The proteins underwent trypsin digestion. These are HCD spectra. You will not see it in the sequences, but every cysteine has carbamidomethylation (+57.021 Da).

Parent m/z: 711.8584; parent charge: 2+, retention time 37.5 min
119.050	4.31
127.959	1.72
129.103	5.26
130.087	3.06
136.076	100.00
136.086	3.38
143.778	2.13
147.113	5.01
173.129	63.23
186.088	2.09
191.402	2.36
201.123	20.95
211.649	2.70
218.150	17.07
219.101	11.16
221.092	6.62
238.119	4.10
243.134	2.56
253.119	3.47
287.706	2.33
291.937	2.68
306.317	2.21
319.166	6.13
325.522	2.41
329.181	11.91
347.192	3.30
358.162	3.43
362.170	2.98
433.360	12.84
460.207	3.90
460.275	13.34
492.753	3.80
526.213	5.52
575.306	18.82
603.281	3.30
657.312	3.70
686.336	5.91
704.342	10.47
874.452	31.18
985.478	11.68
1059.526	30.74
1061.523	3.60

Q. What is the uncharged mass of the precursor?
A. 1421.702 Da, which is the difference m/z − 1.00728 multiplied by 2.

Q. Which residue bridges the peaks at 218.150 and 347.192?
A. A gap of 129.042 fits glutamate (E), residue mass 129.043.

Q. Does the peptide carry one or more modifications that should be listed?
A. Nope.

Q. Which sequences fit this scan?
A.
- SLYGQGLEDLEAK, almost certain, 99%

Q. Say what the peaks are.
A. 147.11 y1, 218.15 y2, 347.19 y3, 460.28 y4, 575.31 y5, 704.34 y6, 874.45 y8, 1059.53 y10, 201.12 b2, 129.10 y1-18, 130.09 y1-17, 329.18 y3-18, 686.34 y6-18, 985.48 y9-17, 492.75 y9-18(2+), 603.28 y11-17(2+), 173.13 a2, 186.09 internal GQ, 221.09 internal YG, 243.13 internal LE, 358.16 internal LED, 136.08 immonium Y

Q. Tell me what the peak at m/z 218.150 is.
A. The ion y2 gives the peak at m/z 218.150; it corresponds to the last 2 residues (AK), charge 1+.